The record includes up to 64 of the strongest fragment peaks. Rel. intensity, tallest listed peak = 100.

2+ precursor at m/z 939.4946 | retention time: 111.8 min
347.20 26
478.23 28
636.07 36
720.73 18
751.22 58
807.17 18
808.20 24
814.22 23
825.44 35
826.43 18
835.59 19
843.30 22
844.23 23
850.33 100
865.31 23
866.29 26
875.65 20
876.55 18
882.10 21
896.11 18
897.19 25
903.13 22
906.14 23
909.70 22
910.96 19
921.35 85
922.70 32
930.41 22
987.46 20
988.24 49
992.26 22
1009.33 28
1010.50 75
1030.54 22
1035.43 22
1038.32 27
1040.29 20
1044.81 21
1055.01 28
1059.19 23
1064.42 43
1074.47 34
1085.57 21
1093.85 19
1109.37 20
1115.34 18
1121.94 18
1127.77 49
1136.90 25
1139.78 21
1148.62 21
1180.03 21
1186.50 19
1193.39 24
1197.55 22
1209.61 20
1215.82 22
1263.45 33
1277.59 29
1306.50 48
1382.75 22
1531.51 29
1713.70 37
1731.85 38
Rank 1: DLETIIETIVDSAMTVK
Match probability: 0.99
Calculated mass: 1876.9703 Da
Precursor mass error: +2.3 ppm
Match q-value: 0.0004
Order not shown by the fragments: E3-I5, T8-I9, S12-A13, T15-V16
Interpreted peaks: 347.20: y3 | 478.23: y4 | 636.07: y6 | 751.22: y7 | 814.22: b7 | 825.44: y15^2 | 850.33: y8 | 882.10: y16^2 | 930.41: parent-H2O^2 | 1010.50: b9-H2O | 1064.42: y10 | 1109.37: b10-H2O | 1193.39: y11 | 1306.50: y12 | 1531.51: b14 | 1713.70: b16-H2O | 1731.85: b16

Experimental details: Proteolysis: trypsin. Mass spectrometer Orbitrap Fusion Lumos, fragmentation CID. Fragments were measured at unit resolution, so match them within 0.5 m/z.